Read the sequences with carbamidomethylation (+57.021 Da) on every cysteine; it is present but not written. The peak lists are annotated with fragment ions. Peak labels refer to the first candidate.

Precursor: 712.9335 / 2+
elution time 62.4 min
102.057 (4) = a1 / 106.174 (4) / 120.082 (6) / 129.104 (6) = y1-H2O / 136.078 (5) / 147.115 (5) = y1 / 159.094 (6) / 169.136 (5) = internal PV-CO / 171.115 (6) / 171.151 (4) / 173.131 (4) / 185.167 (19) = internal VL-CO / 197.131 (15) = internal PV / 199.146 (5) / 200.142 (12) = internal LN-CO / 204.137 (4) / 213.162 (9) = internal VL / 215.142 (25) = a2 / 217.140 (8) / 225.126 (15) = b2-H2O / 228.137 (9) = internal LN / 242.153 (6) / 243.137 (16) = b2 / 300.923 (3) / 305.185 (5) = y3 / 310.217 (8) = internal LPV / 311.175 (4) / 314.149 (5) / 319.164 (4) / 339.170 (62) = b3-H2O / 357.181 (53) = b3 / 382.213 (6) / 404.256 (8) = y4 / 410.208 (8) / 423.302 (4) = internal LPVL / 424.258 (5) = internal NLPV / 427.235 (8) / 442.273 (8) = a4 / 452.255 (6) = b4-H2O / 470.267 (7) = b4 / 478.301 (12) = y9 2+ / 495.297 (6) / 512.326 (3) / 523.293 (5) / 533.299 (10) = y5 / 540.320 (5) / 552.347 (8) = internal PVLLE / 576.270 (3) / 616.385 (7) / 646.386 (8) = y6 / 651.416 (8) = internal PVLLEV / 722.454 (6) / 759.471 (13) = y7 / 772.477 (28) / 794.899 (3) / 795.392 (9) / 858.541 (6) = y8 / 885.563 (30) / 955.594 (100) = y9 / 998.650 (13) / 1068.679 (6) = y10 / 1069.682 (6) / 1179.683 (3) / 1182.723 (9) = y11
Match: ELNLPVLLEVASK
Certainty: 99%
PTMs: none; Calculated mass: 1423.8286 Da; Explained intensity: 69%; Bond coverage: 10 of 12; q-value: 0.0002; Precursor neutral mass: 1423.852 Da
Likely interfering peptide: LGANAILGVSIAVAR/2 at m/z 712.94, with b2 171.115, b3 242.153, b5 427.235, b6 540.320, y6 616.385, y8 772.477, y9 885.563, y10 998.650, y11 1069.682

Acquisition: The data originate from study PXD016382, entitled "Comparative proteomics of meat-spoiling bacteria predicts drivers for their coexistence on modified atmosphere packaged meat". The sample: material: bacterial cells; medium: meat simulation medium; time: exponential growth phase. Protease: trypsin. Peptides were fragmented with HCD and the spectra were recorded on Q Exactive HF-X.